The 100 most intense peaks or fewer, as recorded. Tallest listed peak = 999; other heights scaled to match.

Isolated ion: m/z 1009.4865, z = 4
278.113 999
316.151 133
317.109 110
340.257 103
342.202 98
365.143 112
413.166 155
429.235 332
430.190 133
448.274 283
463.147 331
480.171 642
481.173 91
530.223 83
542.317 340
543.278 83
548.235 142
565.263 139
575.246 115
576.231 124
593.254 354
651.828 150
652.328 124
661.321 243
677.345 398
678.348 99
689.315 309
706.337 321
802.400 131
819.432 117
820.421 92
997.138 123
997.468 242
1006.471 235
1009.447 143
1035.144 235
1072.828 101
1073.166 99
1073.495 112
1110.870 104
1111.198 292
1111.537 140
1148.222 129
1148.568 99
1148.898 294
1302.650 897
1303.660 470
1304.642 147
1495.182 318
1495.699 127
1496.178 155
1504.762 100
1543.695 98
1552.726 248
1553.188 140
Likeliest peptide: YNSDILLINPNLNKNDEEGSESATTPAKDVDNDTLSK (confidence 90%)
Molecular formula: C169H272N46O68
Intensity explained: 75%
Cleavages seen: 13 of 36
Protein match: Initiation-specific alpha-1,6-mannosyltransferase (OCH1, P31755)
Order taken from the database: Y1-N2, P10-A23, P26-K28, D29-D31, N32-D33, T34-K37
Labelled peaks: 278.113 b2, 1302.650 y12, 480.171 b4, 1303.660 y12 13C, 677.345 y6, 593.254 b5, 429.235 internal SDIL, 463.147 b4-NH3, 706.337 b6, 1495.182 y28++, 689.315 b6-NH3, 448.274 y4, 997.468 y28+++ 13C, 1035.144 y29+++, 1006.471 y9, 651.828 y12++, 565.263 a5, 430.190 internal NSDI, 316.151 internal SDI, 802.400 b7-NH3, 1148.222 y32+++, 652.328 y12++ 13C, 576.231 b5-NH3, 997.138 y28+++, 819.432 b7, 575.246 b5-H2O, 365.143 b3, 1073.495 y30+++ 13C2, 317.109 internal NSD, 340.257 internal ILL, 1072.828 y30+++, 1504.762 y14, 678.348 a6, 1073.166 y30+++ 13C, 1543.695 y29-NH3++, 342.202 internal DIL, 481.173 b4 13C

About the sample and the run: The sample originates from Saccharomyces cerevisiae. Sample conditions: material: whole cell lysate, affinity pulldown eluate; medium: YPD; time: mid-exponential phase. Proteins were digested with trypsin. Mass spectrometer: Q Exactive.